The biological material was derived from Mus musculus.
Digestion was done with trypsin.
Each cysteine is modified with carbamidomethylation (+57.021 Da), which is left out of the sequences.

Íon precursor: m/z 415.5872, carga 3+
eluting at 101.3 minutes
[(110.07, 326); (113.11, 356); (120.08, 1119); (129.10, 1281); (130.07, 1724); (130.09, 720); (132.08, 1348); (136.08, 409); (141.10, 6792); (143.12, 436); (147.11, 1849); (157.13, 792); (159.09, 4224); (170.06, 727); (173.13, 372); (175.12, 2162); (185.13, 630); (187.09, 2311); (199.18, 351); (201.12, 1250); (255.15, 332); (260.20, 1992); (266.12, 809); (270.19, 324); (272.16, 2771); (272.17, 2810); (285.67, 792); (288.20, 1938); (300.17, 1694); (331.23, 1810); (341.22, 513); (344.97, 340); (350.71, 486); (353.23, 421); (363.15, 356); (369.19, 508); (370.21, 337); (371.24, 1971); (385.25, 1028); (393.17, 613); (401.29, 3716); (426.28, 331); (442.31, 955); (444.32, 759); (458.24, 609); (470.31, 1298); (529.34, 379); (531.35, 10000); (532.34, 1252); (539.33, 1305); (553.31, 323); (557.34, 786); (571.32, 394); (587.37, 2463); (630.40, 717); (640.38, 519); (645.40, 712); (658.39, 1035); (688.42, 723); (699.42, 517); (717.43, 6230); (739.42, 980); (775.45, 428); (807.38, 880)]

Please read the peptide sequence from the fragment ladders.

Precursor m/z = 415.5872, charge = 3+, neutral mass = 1243.740 Da.

For the y series, read from the C-terminus and start from water plus a proton (19.018):
y1 175.12: +156.10 = R
y2 288.20: +113.08 = L/I
y3 401.29: +113.09 = L/I
y4 587.37: +186.08 = W
y5 688.42: +101.05 = T
y6 775.45: +87.03 = S
Remainder from the last y ion to MH+: 469.30 = a gap (residues unknown)

b series, read from the N-terminus, beginning at a proton (1.007):
b2 270.19: +269.18 = a gap that could be L/I + R
b3 371.24: +101.05 = T
b4 470.31: +99.07 = V
b5 557.34: +87.03 = S
b6 658.39: +101.05 = T

Result: [269.18]TVSTWLLR, incomplete where a mass is shown. Read L as L or I.

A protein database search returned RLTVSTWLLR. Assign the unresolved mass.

RL accounts for the 269.18 gap (calc. 269.185).
Peptide mass: 1243.740 Da (calculated).

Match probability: 99%
Identified fragments: y(1) (175.12), y(2) (288.20), y(3) (401.29), y(4) (587.37), y(5) (688.42), y(6) (775.45), b(2) (270.19), b(3) (371.24), b(4) (470.31), b(5) (557.34), b(6) (658.39), y(4)-17^2 (285.67), b(3)-18 (353.23), b(5)-18 (539.33), b(6)-18 (640.38), a(4) (442.31), a(5) (529.34), a(6) (630.40), imm(W) (159.09)
Probably co-isolated: LWSLALK (2+, m/z 415.76): y(1) (147.11), y(2) (260.20), b(2) (300.17), y(3) (331.23), y(4) (444.32), y(5) (531.35), b(5) (571.32), y(6) (717.43)